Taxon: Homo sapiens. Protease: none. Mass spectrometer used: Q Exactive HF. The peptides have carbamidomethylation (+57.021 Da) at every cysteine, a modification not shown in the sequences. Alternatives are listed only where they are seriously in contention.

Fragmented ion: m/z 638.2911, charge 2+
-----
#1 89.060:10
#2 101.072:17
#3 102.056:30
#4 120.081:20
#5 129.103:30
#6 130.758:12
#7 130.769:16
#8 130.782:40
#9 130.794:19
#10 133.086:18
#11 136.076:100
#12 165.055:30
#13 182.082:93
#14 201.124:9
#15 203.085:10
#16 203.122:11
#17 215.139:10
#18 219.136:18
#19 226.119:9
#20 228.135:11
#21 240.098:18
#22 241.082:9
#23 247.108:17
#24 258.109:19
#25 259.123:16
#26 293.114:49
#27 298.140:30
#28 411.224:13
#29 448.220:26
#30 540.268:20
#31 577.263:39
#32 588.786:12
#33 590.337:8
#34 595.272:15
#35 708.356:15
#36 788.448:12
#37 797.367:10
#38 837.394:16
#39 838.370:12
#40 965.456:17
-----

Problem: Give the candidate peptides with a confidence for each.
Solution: EPAPAEIEQEY
Reliability: high, 99%
Other candidates: none

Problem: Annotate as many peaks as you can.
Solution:
mz,ion
182.082,y1
298.140,b3
595.272,b6
708.356,b7
837.394,b8
965.456,b9
293.114,y2-H2O
448.220,b5-H2O
577.263,b6-H2O
102.056,a1
240.098,int(EQ-H2O)
258.109,int(EQ)
411.224,int(PAEI)
540.268,int(PAEIE)
101.072,Q immonium
136.076,Y immonium